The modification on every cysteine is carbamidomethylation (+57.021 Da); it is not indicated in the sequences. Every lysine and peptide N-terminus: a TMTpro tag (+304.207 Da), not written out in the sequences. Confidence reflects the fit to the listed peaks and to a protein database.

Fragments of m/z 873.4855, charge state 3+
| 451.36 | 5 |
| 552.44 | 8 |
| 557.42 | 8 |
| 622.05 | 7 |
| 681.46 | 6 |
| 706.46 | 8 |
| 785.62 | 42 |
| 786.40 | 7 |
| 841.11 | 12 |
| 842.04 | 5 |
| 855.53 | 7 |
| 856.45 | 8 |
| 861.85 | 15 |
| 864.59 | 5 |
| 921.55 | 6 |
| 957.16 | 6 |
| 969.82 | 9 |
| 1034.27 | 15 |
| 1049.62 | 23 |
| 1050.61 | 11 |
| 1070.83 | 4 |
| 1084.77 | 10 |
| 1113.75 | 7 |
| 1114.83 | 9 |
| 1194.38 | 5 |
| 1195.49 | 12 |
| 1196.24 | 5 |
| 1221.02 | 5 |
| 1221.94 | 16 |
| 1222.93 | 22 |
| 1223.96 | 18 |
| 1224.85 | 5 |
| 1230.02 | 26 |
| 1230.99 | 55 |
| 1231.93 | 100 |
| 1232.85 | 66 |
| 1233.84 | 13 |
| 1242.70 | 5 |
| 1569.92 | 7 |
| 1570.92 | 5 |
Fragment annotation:
  552.44 y2
  681.46 y3
  1113.75 y4
  557.42 y4(2+)
  1242.70 y5
  622.05 y5(2+)
  1569.92 y8
  785.62 y8(2+)
  957.16 y11(2+)
  1070.83 y13(2+)
  706.46 b4
  921.55 b6
  1049.62 b7
  969.82 b12(2+)
  1034.27 b13(2+)
  1084.77 b14(2+)
  1050.61 b7 M+1
  1570.92 y8 M+1
Shortlist:
* SSLNSQQPTEEKETK	almost certain
Elemental formula: C93[13C]21H191N23[15N]6O39 | Monoisotopic mass: 2617.4381 Da | Explained intensity: 31% | Protein's organism: Homo sapiens | Stretches of unproven order: S1-S2, L3-N4, S5-Q6, P8-E10

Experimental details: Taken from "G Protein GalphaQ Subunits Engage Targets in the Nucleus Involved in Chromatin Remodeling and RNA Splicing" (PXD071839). Sample from Homo sapiens. Recorded for this sample: strain: HEK293A; material: cells; extract: streptavidin pulldown of biotinylated proteins; multiplexed conditions: Galphaq(Q209L)-TurboID, Galphaq(wild type)-TurboID, TurboID-CaaX control. Protein cleavage by trypsin. Instrument: Orbitrap Fusion; fragmentation: CID. Fragment tolerance: 0.5 m/z.